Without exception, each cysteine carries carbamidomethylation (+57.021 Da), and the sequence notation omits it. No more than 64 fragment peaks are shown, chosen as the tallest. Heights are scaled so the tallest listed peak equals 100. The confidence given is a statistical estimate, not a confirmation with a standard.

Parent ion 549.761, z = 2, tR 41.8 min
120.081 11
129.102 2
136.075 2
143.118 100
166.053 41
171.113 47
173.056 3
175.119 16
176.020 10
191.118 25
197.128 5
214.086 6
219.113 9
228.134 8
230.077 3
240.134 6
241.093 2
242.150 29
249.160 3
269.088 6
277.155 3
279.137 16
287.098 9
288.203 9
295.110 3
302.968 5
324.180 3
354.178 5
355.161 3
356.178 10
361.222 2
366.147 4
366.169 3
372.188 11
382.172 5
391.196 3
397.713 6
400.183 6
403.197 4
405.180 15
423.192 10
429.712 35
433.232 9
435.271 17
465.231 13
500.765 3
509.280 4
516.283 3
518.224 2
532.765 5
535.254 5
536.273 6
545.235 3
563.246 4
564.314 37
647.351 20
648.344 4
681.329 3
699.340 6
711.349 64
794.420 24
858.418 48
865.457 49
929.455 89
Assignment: GDGGIYIGSIM(ox)
Chance of being right: 99%
Modifications: oxidation on M11
Chemical formula: C47H75N11O17S
Theoretical neutral mass: 1097.5063 Da
Intensity explained: 17%
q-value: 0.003
Measured neutral mass: 1097.507 Da
Cleavage: one end was not made by the enzyme
Annotated peaks:
166.053,y1
279.137,y2
366.169,y3
423.192,y4
536.273,y5
699.340,y6
173.056,b2
230.077,b3
287.098,b4
400.183,b5
563.246,b6
405.180,y4-H2O
681.329,y6-H2O
269.088,b4-H2O
382.172,b5-H2O
545.235,b6-H2O
372.188,a5
535.254,a6
136.075,Y immonium

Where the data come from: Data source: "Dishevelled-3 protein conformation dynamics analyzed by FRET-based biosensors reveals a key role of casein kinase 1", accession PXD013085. Species of origin: Homo sapiens. Experimental condition: strain: HEK293; material: immunoprecipitated FLAG-DVL3 gel band from cells; genotype: FLAG-DVL3 overexpression; extract: in-gel trypsin/chymotrypsin digest, unenriched; method: nanoLC-MS/MS DDA HCD, 65 min gradient. Peptides were produced with trypsin as the protease. Fragmentation type: HCD.